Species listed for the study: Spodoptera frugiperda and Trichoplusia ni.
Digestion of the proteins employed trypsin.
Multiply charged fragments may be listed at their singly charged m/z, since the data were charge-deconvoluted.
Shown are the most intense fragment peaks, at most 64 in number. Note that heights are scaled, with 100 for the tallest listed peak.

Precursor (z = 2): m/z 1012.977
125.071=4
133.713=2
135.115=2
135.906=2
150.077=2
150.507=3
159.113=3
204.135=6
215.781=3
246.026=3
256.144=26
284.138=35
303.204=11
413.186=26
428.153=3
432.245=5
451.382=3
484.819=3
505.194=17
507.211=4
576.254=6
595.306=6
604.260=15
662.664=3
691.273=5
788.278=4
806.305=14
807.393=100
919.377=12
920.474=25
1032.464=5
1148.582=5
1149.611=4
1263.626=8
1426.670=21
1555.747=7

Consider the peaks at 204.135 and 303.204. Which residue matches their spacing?
The residue mass of valine (V) is 99.068, which matches the gap of 99.069.

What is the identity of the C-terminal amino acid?
The residue is lysine (K).

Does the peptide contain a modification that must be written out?
None.

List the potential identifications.
SVPWEYDDIIPDYEVGK
Match confidence: 99%

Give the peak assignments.
| m/z | ion |
|---|---|
| 159.113 | a2 |
| 204.135 | y2 |
| 256.144 | int. PW-28 |
| 284.138 | int. PW |
| 303.204 | y3 |
| 413.186 | int. PWE |
| 432.245 | y4 |
| 505.194 | int. PDYE |
| 507.211 | int. YDDI |
| 595.306 | y5 |
| 604.260 | int. PDYEV |
| 691.273 | int. PWEYD |
| 806.305 | int. PWEYDD |
| 807.393 | y7 |
| 920.474 | y8 |
| 1148.582 | y10 |
| 1263.626 | y11 |
| 1426.670 | y12 |
| 1555.747 | y13 |

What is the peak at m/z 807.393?
m/z 807.393 is y7: the last 7 residues (PDYEVGK), charge 1+.

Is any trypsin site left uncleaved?
No, none.